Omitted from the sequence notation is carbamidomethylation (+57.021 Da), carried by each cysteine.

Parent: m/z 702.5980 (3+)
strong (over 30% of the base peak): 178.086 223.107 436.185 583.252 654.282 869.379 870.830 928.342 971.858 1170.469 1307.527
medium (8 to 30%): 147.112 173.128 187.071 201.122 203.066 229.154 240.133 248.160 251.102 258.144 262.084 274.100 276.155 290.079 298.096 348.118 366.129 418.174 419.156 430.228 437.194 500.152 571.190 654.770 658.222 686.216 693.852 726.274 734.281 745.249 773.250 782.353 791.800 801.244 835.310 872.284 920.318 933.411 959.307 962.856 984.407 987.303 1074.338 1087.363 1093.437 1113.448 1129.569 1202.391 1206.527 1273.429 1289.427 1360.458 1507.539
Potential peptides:
  YSDASDCHGEDSQAFCEK - 0.99
Mods: only the fixed ones
Chemical formula: C84H120N24O36S2
Calculated mass: 2104.7738 Da
Mass error: -0.8 ppm
From protein: Alpha-2-macroglobulin (A2M, P01023)
Residues: 272-289
Protein's organism: Homo sapiens
Measured neutral mass: 2104.772 Da
Order not shown by the fragments: Q13-A14
Peak identities: y1 = 147.112, y2 = 276.155, y3 = 436.185, y4 = 583.252, y6 = 782.353, y7 = 869.379, y8 = 984.407, y9 = 1113.448, y10 = 1170.469, y11 = 1307.527, y12++ = 734.281, y13++ = 791.800, y14++ = 835.310, y15++ = 870.830, y16++ = 928.342, y17++ = 971.858, b2 = 251.102, b3 = 366.129, y2-H2O = 258.144, y3-H2O = 418.174, y17-H2O++ = 962.856, b3-H2O = 348.118, b4-H2O = 419.156, a2 = 223.107, internal DA = 187.071, internal SD = 203.066, internal CE-CO = 262.084, internal SDA = 274.100, internal CE = 290.079, internal CH = 298.096, internal SDCH = 500.152

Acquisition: The sample is from Homo sapiens. Saliva from people presenting with symptoms suggestive of tuberculosis was profiled by label-free shotgun proteomics to find candidate diagnostic protein biomarkers. Eleven confirmed TB cases were age-matched with eleven patients with other respiratory diseases, and pooled TB and non-TB samples were also run. The peptides come from proteins digested with trypsin. Data were collected with HCD fragmentation on Q Exactive.